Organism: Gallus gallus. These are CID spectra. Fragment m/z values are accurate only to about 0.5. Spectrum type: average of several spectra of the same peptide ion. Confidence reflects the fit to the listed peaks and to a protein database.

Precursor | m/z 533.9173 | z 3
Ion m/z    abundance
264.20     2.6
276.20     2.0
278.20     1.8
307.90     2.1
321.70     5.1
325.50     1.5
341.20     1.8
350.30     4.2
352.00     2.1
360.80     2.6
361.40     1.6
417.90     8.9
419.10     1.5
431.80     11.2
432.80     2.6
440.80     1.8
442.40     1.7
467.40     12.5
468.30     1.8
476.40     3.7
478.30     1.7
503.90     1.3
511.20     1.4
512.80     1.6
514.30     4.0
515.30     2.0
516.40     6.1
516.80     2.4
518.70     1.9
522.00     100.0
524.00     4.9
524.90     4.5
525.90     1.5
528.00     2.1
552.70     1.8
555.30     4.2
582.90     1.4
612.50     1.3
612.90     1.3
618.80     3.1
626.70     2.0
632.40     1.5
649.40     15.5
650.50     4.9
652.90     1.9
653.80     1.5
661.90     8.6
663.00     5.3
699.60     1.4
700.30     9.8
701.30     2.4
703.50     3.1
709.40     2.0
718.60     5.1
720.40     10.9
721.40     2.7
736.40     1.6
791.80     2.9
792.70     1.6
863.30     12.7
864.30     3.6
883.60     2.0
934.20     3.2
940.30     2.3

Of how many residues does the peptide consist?
14 amino acid residues.

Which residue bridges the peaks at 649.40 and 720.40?
A gap of 71.00 fits alanine (A), residue mass 71.04.

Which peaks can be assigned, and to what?
649.40 → y6
720.40 → y7
360.80 → y7++
514.30 → y10++
276.20 → b2
476.40 → b8++
555.30 → b4-H2O
700.30 → b6-NH3
863.30 → b7-NH3
431.80 → b7-H2O++
467.40 → b8-H2O++
661.90 → b12-H2O++
650.50 → y6 isotope
701.30 → b6-NH3 isotope
721.40 → y7 isotope
864.30 → b7-NH3 isotope

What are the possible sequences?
{"QFC(+57.02)HSGYANGFALK": "99%"}

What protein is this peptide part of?
Vitelline membrane outer layer protein 1 (VMO1, P41366), residues 44 to 57.

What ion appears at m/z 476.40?
The ion b8++ accounts for m/z 476.40: the first 8 residues (QFCHSGYA), charge 2+.

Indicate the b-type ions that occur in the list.
b2 and b8.